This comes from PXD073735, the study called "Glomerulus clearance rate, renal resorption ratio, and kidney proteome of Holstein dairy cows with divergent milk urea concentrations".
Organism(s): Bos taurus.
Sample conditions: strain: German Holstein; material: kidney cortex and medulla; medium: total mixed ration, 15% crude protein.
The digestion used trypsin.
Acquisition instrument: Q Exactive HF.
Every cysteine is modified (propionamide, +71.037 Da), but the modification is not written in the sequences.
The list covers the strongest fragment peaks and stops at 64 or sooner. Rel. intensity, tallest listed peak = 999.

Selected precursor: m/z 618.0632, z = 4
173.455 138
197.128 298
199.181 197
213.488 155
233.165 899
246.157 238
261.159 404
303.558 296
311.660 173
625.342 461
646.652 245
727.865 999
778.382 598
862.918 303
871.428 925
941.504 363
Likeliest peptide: LFVGDPVWTPYNRPSDHLEAR (strong, 90%)
Modified residues: none
Precursor error: +0.0 ppm
Share of listed intensity explained: 80%
Backbone bonds with an ion: 7 of 20
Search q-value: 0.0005
Source protein: Acireductone dioxygenase (ADI1, Q3ZBL1)
Assignments: y2 +AR 246.157, y5 +HLE 625.342, y12++ 727.865, y13++ +T 778.382, y14++ +W 871.428, y16+++ +PV 646.652, b2 +LF 261.159, y14-NH3++ 862.918, a2 233.165, internal PV 197.128